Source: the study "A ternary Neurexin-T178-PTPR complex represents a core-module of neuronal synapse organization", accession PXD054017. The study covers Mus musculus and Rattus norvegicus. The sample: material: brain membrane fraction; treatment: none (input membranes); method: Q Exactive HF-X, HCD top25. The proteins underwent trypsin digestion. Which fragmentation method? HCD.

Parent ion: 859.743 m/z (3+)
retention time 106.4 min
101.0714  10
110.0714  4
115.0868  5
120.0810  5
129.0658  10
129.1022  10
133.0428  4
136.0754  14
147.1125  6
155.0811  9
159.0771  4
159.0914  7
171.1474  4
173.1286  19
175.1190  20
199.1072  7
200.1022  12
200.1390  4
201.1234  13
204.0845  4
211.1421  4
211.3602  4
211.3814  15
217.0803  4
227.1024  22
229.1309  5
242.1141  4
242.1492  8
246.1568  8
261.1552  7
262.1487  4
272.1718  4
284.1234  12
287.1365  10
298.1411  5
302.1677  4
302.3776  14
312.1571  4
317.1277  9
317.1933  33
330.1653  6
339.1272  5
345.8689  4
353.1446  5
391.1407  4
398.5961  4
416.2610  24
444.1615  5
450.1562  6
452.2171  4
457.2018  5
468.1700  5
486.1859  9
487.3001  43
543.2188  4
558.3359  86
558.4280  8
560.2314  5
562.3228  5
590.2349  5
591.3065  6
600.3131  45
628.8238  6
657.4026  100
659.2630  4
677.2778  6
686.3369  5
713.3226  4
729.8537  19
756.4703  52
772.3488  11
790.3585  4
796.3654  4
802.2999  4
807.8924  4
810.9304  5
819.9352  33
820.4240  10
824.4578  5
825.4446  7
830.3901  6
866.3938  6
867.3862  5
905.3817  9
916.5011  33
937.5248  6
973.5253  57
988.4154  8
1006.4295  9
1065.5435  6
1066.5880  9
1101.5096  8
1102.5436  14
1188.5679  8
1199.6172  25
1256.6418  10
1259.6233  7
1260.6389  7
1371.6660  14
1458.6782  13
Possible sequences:
  GAASSTDSLDTLSN(+0.98)GPEGC(+57.02)VVAAVAAR | 40%
  anything else | 60%
Measured neutral mass: 2576.207 Da
Matched peaks:
y7: 657.4026
y6: 558.3359
y10: 973.5253
y8: 756.4703
y12++: 600.3131
y5: 487.3001
y3: 317.1933
y9: 916.5011
y12: 1199.6172
y4: 416.2610
internal PE: 227.1024
y1: 175.1190
internal SL-CO: 173.1286
y15++: 729.8537
y14: 1371.6660
internal SL: 201.1234
internal GPE: 284.1234
b3: 200.1022
b9-H2O: 772.3488
b4: 287.1365
b2: 129.0658
a2: 101.0714
y13: 1256.6418
internal GP: 155.0811
b11: 1006.4295
internal GC(+57.02)V: 317.1277
b10: 905.3817
y2: 246.1568
b11-H2O: 988.4154
b12-H2O: 1101.5096
internal VAA: 242.1492
internal PE-CO: 199.1072
b8: 677.2778
internal LDT: 330.1653
y13++: 628.8238
y12-H2O++: 591.3065
b7: 590.2349
internal PEGC(+57.02): 444.1615
b6-H2O: 457.2018
y14++: 686.3369
y2-NH3: 229.1309
internal TD: 217.0803
b9: 790.3585
immonium C(cam): 133.0428
b8-H2O: 659.2630
internal AS: 159.0771
internal PEGC(+57.02)V: 543.2188
internal SSTD: 391.1407
internal TLS: 302.1677
internal LDT-H2O: 312.1571